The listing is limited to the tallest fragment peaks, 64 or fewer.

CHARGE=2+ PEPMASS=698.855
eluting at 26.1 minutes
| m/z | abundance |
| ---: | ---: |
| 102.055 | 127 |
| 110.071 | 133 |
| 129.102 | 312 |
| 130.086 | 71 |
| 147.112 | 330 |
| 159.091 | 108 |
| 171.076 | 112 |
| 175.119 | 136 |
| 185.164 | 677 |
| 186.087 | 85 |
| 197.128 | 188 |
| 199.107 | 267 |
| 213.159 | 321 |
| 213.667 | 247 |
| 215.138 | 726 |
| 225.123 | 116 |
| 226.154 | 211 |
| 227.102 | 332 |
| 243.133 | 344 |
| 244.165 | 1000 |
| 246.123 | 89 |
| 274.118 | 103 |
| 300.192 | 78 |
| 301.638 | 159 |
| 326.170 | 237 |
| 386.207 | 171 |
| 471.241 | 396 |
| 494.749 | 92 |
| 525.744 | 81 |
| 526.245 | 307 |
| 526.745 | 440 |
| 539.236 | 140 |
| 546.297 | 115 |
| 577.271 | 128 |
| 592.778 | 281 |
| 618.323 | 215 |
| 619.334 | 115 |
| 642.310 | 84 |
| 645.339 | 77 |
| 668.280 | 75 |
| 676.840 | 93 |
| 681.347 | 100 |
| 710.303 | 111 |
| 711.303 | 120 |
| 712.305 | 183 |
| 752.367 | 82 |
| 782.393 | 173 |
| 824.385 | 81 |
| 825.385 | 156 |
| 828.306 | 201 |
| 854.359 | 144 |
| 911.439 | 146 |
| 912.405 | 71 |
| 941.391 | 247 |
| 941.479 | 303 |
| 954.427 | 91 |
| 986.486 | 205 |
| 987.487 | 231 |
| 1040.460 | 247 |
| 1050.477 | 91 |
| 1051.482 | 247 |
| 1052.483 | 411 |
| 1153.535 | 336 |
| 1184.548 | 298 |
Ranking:
#1 LVSWEHC[Carbamidomethyl]QIPK (prob. 99%)
Mods: carbamidomethylation on C7 | Chemical formula: C63H97N17O17S | Calculated mass: 1395.6969 Da | Matched intensity: 40% | Bond coverage: 10 of 10 | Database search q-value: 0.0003 | Protein: Hepatocyte growth factor activator (hgfac.L, A0A974DXW0) | Residues: 306-316 | Taxon: Xenopus laevis | Observed mass: 1395.695 Da
Assignments: 102.06 [imm. E], 110.07 [imm. H], 129.10 [y1-H2O], 130.09 [y1-NH3], 147.11 [y1], 159.09 [imm. W], 185.16 [a2], 213.16 [b2], 226.15 [y2-H2O], 244.17 [y2], 300.19 [b3], 539.24 [int HC[Carbamidomethyl]QI], 577.27 [b9²⁺], 592.78 [y9²⁺], 642.31 [y10²⁺], 645.34 [y5], 752.37 [b6], 782.39 [y6], 911.44 [y7], 912.41 [b7], 1040.46 [b8], 1153.54 [b9], 1184.55 [y9]

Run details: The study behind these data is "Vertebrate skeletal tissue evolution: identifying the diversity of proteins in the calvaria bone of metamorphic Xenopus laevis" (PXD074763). The sample was sourced from Xenopus laevis. Recorded for this sample: material: calvaria bone (frontoparietal); time: stage NF60 (metamorphic tadpole). enzyme=trypsin. Precursors were fragmented using HCD; instrument: Q Exactive HF-X.